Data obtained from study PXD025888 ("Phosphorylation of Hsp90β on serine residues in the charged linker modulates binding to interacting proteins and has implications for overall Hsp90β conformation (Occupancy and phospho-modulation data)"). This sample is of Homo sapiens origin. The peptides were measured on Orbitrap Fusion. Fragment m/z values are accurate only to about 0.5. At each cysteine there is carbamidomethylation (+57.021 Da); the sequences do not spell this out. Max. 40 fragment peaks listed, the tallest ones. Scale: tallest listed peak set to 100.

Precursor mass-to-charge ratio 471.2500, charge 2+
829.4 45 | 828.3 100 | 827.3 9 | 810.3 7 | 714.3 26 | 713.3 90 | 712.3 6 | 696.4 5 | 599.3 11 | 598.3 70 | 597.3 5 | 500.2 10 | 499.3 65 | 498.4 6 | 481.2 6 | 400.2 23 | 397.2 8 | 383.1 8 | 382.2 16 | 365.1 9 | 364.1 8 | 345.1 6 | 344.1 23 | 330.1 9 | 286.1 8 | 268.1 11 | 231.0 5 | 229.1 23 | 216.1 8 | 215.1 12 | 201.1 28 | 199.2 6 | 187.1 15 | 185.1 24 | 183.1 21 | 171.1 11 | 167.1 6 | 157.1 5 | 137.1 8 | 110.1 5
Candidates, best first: {"IDDVVNTR[+10.0083]": 0.99}
Mods: a heavy SILAC label on R8; Calculated monoisotopic mass: 940.4853 Da; Error: +0.1 ppm; Matched intensity: 78%; Cleavages seen: 7 of 7; Species: Homo sapiens; Observed mass: 940.485 Da; Residues whose order the peaks leave open: none
Marked peaks: 167.1 = y1-H2O, 185.1 = y1, 201.1 = a2, 229.1 = b2, 268.1 = y2-H2O, 286.1 = y2, 344.1 = b3, 382.2 = y3-H2O, 400.2 = y3, 481.2 = y4-H2O, 499.3 = y4, 500.2 = y4 M+1, 598.3 = y5, 599.3 = y5 M+1, 696.4 = y6-NH3, 713.3 = y6, 714.3 = y6 M+1, 810.3 = y7-H2O, 828.3 = y7, 829.4 = y7 M+1